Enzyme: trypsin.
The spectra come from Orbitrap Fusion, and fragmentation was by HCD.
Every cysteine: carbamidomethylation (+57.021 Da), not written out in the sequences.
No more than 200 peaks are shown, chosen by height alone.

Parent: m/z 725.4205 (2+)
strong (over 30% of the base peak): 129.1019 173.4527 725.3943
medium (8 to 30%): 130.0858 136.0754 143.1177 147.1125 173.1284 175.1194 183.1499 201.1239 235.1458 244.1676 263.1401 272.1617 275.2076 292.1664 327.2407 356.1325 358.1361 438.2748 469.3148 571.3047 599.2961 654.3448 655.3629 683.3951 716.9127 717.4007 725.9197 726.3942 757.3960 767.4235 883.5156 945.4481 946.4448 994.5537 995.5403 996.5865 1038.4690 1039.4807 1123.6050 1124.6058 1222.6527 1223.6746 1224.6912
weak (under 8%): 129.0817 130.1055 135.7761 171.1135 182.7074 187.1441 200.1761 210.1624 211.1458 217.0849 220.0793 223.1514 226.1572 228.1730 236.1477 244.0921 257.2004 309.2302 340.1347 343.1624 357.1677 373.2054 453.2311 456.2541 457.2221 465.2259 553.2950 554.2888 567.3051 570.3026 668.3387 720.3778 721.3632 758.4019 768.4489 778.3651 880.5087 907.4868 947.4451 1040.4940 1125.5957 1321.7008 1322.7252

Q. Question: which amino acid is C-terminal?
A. Lysine, symbol K.

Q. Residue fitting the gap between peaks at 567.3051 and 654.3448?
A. Taking the difference yields 87.0397, in agreement with serine (S), residue mass 87.0320.

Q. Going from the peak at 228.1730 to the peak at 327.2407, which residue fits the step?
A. The spacing of 99.0677 matches valine (V), whose residue mass is 99.0684.

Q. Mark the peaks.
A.
* 147.1125 = y1
* 275.2076 = y2
* 438.2748 = y3
* 567.3051 = y4
* 654.3448 = y5
* 767.4235 = y6
* 880.5087 = y7
* 994.5537 = y8
* 1123.6050 = y9
* 1222.6527 = y10
* 228.1730 = b2
* 327.2407 = b3
* 683.3951 = b6
* 883.5156 = b8
* 129.1019 = y1-H2O
* 130.0858 = y1-NH3
* 210.1624 = b2-H2O
* 211.1458 = b2-NH3
* 309.2302 = b3-H2O
* 553.2950 = b5-NH3
* 995.5403 = b9-NH3
* 200.1761 = a2
* 716.9127 = precursor-NH3++
* 343.1624 = int VEN
* 136.0754 = Imm-Y
* 130.1055 = y1-H2O 13C
* 1124.6058 = y9 13C

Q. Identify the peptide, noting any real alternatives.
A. KVVENIISEYKK, 99%

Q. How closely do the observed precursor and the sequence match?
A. The m/z calculates to 725.4192, so the error is +1.8 ppm.